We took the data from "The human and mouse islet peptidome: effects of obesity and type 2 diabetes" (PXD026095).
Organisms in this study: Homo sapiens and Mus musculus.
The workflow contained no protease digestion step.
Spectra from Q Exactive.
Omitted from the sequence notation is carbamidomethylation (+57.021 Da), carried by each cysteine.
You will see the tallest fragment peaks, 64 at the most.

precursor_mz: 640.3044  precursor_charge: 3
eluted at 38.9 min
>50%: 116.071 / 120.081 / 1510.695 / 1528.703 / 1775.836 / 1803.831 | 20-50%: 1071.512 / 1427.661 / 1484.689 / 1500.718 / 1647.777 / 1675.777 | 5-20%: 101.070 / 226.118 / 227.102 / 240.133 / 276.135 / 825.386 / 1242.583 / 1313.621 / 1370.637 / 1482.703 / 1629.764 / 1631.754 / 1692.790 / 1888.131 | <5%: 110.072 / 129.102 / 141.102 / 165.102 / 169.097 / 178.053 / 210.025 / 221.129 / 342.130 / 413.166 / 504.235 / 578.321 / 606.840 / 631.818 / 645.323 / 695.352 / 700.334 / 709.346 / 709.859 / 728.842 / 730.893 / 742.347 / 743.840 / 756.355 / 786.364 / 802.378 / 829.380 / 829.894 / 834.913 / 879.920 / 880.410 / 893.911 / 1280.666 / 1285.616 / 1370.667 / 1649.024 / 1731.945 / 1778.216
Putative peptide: [Acetyl]-ASADSRRVADGGGAGGTFQP
Conf.: 99%
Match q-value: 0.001; Protein: Signal recognition particle receptor subunit beta (SRPRB, Q9Y5M8); Protein's organism: Homo sapiens
Fragment annotation: 101.07 [Q immonium], 116.07 [y1], 120.08 [F immonium], 226.12 [y2-18], 227.10 [y2-17], 276.14 [int FQ], 645.32 [y14^2+], 756.36 [b17-17^2+], 829.38 [b18-18^2+], 893.91 [b19-17^2+], 1071.51 [b10], 1242.58 [b13], 1285.62 [a14], 1313.62 [b14], 1370.64 [b15], 1427.66 [b16], 1500.72 [a17], 1510.70 [b17-18], 1528.70 [b17], 1629.76 [y17-18], 1647.78 [y17], 1675.78 [b18], 1775.84 [a19], 1803.83 [b19]